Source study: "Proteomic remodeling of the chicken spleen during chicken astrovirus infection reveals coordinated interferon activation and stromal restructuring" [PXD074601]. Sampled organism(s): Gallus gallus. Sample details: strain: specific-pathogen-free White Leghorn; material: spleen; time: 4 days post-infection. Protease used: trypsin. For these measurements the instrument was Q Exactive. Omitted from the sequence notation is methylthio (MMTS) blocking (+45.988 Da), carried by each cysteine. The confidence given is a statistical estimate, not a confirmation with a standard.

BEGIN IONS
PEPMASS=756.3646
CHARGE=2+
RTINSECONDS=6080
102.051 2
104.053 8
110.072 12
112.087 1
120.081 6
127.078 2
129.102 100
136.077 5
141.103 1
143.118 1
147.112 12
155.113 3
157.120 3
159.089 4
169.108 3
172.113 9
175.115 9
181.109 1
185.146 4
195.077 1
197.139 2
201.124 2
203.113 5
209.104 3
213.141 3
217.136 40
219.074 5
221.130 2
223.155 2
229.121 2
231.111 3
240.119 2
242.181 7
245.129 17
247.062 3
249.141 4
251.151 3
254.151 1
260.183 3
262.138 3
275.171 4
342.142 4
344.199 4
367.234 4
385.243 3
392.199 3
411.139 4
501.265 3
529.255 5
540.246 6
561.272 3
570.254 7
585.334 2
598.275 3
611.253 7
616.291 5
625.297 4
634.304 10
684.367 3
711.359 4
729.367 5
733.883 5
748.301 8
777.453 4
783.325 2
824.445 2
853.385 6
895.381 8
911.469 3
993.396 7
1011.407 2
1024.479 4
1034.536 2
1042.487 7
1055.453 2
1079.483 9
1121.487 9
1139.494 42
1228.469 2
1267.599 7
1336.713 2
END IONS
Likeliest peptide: MIKPFFHSLCDK
Match confidence: 0.99
Competing matches: none
Mods: only the fixed ones
Monoisotopic mass: 1510.7135 Da
Precursor error: +0.8 ppm
Matched intensity: 61%
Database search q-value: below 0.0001
Source protein: Thioredoxin (TXN, P08629)
Protein positions: 37-48
Observed mass: 1510.715 Da
Peak identities:
147.11	y1
262.14	y2
411.14	y3
611.25	y5
748.30	y6
895.38	y7
1139.49	y9
570.25	y9^2
1267.60	y10
634.30	y10^2
245.13	b2
129.10	y1-18
1121.49	y9-18
625.30	y10-18^2
217.14	a2
392.20	int. PFF
529.26	int. PFFH
616.29	int. PFFHS
729.37	int. PFFHSL
104.05	immonium M
110.07	immonium H
120.08	immonium F